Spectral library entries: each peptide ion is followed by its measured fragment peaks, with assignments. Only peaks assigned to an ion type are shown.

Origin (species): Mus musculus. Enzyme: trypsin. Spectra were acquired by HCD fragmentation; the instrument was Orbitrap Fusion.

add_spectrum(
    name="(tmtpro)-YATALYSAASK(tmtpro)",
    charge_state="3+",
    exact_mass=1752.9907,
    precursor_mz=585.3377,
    peakList=[(136.076, 606, "imm. Y"), (159.077, 48, "internal SA"), (223.109, 30, "internal YS-CO"), (233.093, 96, "internal YS-H2O"), (251.102, 23, "internal YS"), (296.194, 22, "y3-H2O++"), (305.216, 121, "whole tag"), (440.284, 22, "a1"), (451.322, 359, "y1"), (468.280, 128, "b1"), (538.354, 434, "y2"), (539.317, 85, "b2"), (591.381, 37, "y3-H2O"), (609.392, 315, "y3"), (612.368, 26, "a3"), (622.355, 208, "b3-H2O"), (640.365, 247, "b3"), (680.429, 109, "y4"), (683.406, 53, "a4"), (693.391, 144, "b4-H2O"), (711.403, 1000, "b4"), (767.461, 130, "y5"), (796.490, 36, "a5"), (824.487, 667, "b5"), (930.528, 25, "y6"), (1056.575, 33, "b7-H2O")]
)
Reliability: 0.99